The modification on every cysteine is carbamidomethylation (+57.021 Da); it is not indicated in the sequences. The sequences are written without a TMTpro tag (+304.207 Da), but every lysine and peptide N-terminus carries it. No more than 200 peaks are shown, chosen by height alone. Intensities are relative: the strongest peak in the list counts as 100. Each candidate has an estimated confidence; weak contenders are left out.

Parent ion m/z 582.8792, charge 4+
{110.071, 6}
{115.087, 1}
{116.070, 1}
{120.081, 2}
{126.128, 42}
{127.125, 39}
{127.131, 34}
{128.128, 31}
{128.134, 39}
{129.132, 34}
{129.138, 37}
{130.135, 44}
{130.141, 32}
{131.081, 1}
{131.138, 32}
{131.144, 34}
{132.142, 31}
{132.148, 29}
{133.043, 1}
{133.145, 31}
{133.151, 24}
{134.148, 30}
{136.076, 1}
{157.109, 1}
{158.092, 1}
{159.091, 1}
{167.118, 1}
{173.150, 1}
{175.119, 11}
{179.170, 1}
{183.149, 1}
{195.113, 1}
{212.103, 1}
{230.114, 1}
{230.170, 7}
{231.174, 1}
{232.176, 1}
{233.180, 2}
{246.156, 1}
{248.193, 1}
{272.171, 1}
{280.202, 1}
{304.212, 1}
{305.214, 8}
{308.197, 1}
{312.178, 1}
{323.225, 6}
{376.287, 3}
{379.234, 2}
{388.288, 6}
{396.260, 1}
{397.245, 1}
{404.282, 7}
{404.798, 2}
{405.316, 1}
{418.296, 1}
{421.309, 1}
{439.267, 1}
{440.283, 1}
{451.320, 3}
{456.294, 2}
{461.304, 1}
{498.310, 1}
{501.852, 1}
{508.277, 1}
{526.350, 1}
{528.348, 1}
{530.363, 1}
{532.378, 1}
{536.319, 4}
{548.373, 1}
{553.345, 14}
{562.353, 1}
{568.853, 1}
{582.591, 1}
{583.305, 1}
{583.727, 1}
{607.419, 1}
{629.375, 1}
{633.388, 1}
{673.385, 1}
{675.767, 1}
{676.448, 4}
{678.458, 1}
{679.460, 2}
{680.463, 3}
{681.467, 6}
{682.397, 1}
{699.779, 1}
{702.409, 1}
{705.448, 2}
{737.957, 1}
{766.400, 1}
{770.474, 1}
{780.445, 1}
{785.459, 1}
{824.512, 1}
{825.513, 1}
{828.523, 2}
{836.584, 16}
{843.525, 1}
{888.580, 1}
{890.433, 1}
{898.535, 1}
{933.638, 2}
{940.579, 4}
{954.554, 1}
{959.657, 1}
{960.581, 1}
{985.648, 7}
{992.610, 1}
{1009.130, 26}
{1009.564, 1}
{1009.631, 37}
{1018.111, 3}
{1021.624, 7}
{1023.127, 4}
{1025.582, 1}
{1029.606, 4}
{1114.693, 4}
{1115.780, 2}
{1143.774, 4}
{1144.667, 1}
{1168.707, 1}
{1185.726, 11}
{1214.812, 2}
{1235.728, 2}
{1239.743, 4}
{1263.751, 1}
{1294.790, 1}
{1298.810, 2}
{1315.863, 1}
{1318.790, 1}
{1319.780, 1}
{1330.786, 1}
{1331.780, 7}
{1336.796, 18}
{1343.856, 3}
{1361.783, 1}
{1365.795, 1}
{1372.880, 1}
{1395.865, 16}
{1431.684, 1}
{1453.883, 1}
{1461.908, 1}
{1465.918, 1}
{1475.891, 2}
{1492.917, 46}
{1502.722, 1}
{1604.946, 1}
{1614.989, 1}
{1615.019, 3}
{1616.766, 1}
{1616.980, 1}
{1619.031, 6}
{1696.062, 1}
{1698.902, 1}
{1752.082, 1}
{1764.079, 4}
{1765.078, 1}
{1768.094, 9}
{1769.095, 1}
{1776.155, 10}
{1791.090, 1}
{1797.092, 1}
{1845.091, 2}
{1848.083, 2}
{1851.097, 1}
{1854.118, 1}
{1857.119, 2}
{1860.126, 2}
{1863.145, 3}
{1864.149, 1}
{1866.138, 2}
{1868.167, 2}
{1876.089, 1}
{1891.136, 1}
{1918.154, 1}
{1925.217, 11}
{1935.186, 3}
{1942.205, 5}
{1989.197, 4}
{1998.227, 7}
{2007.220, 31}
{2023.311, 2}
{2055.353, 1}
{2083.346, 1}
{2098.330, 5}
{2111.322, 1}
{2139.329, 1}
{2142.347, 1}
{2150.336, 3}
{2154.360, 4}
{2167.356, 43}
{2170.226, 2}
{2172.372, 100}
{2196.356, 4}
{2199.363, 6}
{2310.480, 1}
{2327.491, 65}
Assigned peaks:
- 175.12: y1+ +R
- 246.16: y2+ +A
- 456.29: y4+ +PL
- 553.35: y5+ +P
- 985.65: y6+ +K
- 1114.69: y7+ +E
- 1185.73: y8+ +A
- 1298.81: y9+ +I
- 1395.87: y10+ +P
- 1492.92: y11+ +P
- 498.31: y11+++
- 1925.22: y12+ +K
- 404.28: b1+ +V
- 836.58: b2+ +K
- 933.64: b3+ +P
- 1143.77: b5+ +PI
- 1214.81: b6+ +A
- 1343.86: b7+ +E
- 1776.16: b8+ +K
- 888.58: b8++
- 2083.35: b11+ +PPL
- 157.11: y1-H2O+
- 158.09: y1-NH3+
- 439.27: y4-NH3+
- 536.32: y5-NH3+
- 1168.71: y8-NH3+
- 1475.89: y11-NH3+
- 737.96: y11-H2O++
- 376.29: a1+
- 1115.78: a5+
- 1315.86: a7+
- 2055.35: a11+
- 308.20: internal-PPI
- 379.23: internal-PPIA
- 508.28: internal-PPIAE
- 633.39: internal-AEK
- 843.53: internal-PIAEK
- 940.58: internal-PPIAEK
- 305.21: tag ion
- 126.13: reporter ion
- 127.13: reporter ion
- 127.13: reporter ion
- 128.13: reporter ion
- 128.13: reporter ion
- 129.13: reporter ion
- 129.14: reporter ion
- 130.14: reporter ion
- 130.14: reporter ion
- 131.14: reporter ion
- 131.14: reporter ion
- 132.14: reporter ion
- 132.15: reporter ion
- 133.15: reporter ion
- 133.15: reporter ion
- 134.15: reporter ion
Candidates, best first:
* VKPPIAEKPPLAR [99%]
Matched intensity: 57%
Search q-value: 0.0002
Observed mass: 2327.488 Da
Order taken from the database: P10-L11

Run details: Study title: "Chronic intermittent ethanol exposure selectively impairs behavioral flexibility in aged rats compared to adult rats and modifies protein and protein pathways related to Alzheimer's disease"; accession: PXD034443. Sampled organism(s): Rattus norvegicus. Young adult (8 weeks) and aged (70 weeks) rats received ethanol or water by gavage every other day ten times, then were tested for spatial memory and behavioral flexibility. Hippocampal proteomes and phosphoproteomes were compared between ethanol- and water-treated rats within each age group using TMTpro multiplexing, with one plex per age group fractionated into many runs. Conditions of this sample: material: hippocampus; time: young adult (8 weeks old at start); tmt mix: ethanol gavage and water gavage rats; fraction: 21. The sample was digested using trypsin. Acquisition was done on Q Exactive HF.